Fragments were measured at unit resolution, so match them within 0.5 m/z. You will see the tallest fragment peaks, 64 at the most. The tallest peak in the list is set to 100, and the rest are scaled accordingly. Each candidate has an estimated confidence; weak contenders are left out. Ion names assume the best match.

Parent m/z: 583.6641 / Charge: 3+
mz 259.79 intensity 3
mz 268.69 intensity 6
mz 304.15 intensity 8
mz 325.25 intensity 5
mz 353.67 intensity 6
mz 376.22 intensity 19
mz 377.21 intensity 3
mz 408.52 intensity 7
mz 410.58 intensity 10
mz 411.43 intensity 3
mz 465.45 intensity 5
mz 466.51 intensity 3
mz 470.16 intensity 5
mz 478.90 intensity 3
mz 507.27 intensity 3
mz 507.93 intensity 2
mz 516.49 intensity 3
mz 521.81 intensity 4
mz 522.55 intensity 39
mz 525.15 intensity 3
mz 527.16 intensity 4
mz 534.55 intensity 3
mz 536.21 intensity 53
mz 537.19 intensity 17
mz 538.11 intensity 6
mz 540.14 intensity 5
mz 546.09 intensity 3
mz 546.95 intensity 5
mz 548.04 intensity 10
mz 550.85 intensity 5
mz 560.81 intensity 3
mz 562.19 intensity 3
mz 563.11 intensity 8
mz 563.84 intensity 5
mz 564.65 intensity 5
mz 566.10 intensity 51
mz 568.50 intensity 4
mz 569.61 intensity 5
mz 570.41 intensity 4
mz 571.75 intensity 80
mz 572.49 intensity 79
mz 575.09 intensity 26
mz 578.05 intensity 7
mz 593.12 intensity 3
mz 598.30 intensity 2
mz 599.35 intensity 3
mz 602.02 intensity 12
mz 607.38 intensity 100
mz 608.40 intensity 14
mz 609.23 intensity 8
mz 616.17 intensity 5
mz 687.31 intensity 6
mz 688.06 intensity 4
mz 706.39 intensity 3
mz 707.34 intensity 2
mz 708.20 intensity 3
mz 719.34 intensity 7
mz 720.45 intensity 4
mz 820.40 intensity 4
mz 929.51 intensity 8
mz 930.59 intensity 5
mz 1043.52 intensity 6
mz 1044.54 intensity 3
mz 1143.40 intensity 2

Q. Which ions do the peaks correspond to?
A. 376.22 y1 +K(tmt), 536.21 y2 +C(cam), 304.15 y3++ +A, 706.39 y4 +V, 353.67 y4++, 820.40 y5 +N, 410.58 y5++, 719.34 b4, 929.51 b6 +PL, 1043.52 b7 +N, 522.55 b7++, 571.75 b8++ +V, 687.31 b10++ +AC(cam), 607.38 y3 or b9++, 377.21 y1 isotope, 537.19 y2 isotope, 720.45 b4 isotope, 930.59 b6 isotope, 1044.54 b7 isotope

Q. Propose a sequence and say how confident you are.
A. (tmt)-VQFDPLNVAC(cam)K(tmt)
Confidence: 0.99